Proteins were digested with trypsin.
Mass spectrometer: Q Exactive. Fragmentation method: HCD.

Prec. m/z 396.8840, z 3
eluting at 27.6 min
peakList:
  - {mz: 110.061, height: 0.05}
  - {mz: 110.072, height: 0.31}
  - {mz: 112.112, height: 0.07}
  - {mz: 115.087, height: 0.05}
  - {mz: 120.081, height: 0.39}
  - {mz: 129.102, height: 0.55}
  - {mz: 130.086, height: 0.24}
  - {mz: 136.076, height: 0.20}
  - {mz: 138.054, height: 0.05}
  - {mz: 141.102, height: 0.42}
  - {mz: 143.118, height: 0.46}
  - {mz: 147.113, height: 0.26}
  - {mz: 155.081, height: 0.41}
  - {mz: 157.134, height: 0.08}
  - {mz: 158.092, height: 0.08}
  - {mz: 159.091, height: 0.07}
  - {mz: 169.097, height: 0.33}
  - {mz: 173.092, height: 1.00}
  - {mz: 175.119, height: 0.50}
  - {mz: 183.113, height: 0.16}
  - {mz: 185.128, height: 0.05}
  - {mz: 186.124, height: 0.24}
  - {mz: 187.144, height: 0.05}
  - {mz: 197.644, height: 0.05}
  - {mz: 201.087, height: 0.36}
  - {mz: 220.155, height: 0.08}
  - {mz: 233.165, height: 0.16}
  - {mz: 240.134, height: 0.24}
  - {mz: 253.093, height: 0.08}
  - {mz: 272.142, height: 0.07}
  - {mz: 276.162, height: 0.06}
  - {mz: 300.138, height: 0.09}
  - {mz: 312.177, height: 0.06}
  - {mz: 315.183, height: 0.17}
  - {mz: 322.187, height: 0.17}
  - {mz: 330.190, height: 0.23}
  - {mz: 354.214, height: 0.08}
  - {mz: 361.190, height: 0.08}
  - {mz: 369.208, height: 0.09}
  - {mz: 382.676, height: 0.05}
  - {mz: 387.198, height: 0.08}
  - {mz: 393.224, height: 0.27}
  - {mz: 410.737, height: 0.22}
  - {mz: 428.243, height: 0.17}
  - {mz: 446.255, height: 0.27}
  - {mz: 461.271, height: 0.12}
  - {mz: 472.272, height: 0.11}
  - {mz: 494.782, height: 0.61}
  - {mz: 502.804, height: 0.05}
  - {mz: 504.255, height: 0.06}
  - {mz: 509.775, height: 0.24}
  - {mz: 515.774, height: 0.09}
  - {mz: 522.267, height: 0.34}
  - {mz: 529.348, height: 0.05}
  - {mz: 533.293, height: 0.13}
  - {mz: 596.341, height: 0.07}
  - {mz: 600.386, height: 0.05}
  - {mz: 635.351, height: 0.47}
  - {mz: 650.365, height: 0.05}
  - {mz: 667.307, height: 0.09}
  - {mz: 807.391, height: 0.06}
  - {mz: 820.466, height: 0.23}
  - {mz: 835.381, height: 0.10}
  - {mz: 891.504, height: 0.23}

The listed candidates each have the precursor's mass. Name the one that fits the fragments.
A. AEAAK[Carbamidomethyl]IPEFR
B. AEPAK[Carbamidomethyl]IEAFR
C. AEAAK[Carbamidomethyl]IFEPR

B = AEPAK[Carbamidomethyl]IEAFR.

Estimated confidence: probable, 90%
Peaks accounted for: 175.119: y1; 322.187: y2; 393.224: y3; 522.267: y4; 635.351: y5; 820.466: y6; 410.737: y6^2+; 891.504: y7; 446.255: y7^2+; 494.782: y8^2+; 330.190: y8^3+; 201.087: b2; 158.092: y1-NH3; 504.255: y4-H2O; 173.092: a2; 141.102: internal PA-CO; 169.097: internal PA; 354.214: internal PAK[Carbamidomethyl]; 596.341: internal PAK[Carbamidomethyl]IE; 120.081: imm F